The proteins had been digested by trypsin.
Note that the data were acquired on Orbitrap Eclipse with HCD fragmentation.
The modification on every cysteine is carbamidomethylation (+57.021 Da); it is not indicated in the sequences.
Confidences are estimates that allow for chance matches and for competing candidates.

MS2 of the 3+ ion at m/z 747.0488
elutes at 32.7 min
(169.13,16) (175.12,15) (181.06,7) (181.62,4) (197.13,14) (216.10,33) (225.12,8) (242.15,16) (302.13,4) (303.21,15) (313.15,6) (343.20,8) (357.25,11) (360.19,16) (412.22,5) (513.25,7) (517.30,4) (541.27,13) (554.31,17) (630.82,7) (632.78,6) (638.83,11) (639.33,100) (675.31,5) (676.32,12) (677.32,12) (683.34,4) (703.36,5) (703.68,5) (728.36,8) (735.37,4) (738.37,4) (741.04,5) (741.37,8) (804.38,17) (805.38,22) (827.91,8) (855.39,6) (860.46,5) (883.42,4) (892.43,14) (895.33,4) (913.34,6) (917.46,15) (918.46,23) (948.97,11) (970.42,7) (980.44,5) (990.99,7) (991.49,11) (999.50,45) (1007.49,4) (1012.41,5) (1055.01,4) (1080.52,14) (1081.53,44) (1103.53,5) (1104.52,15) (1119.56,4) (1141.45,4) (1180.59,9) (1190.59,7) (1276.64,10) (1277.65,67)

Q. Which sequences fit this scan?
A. LQTLEAQHQAQMNSLQDKR
Est. probability: 99%
Alternative assignments: -

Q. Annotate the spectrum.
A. 175.12 (y1); 225.12 (b2-NH3); 242.15 (b2); 303.21 (y2); 343.20 (b3); 728.36 (y12++); 741.04 (precursor-H2O+++); 741.37 (precursor-NH3+++); 827.91 (y14++); 860.46 (y7); 883.42 (y15-H2O++); 892.43 (y15++); 948.97 (y16++); 990.99 (y17-NH3++); 991.49 (y8); 999.50 (y17++); 1055.01 (y18-NH3++); 1119.56 (y9); 1190.59 (y10)

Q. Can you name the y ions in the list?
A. y1, y2, y7, y8, y9, y10, y12, y14, y15, y16 and y17.

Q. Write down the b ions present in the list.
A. b2 and b3.

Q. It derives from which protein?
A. Angiopoietin-4 (Angpt4, A0A8C2MHW0), residues 207 to 225; the same sequence is also encoded elsewhere (other genes: 1).